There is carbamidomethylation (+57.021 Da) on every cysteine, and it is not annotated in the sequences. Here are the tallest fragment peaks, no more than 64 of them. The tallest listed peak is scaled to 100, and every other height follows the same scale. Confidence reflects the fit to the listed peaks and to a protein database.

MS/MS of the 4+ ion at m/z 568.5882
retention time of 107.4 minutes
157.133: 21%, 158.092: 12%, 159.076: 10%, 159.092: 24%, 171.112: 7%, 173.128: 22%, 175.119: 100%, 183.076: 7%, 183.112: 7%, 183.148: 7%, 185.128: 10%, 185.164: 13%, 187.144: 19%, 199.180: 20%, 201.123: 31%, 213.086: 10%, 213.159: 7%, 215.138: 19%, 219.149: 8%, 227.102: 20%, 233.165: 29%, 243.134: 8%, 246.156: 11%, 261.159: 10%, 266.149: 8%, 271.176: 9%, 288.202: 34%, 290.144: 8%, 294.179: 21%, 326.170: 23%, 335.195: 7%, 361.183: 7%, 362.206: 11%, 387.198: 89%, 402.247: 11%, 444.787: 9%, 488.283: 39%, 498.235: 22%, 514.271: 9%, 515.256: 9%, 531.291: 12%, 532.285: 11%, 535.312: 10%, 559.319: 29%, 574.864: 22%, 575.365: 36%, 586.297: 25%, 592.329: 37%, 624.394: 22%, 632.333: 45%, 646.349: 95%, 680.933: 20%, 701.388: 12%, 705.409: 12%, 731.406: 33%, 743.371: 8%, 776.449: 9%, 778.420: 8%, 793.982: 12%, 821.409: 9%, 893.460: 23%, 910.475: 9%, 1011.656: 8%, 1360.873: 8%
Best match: FLTLVKPVLHVLPEVAQPDR (99%)
Modified residues: none; Elemental formula: C107H175N27O27; Calculated monoisotopic mass: 2270.3151 Da; Backbone bonds with an ion: 12 of 19; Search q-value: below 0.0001; Taxon: Phaeocystis antarctica; Residues the ladder does not order: F1-L2, L4-L9, P13-E14
Fragment ions:
158.092 → y1-NH3
175.119 → y1
233.165 → a2
261.159 → b2
290.144 → y2
326.170 → int(PEV)
362.206 → b3
387.198 → y3
498.235 → y4-NH3
515.256 → y4
574.864 → b10^2
586.297 → y5
624.394 → b11^2
680.933 → b12^2
793.982 → b14^2
1011.656 → b9
1360.873 → b12

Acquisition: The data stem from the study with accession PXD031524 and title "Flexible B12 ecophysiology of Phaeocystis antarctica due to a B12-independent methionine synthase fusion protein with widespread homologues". The sample was obtained from Phaeocystis antarctica. Protease for the digest: trypsin. Measurements were performed with Q Exactive as the instrument.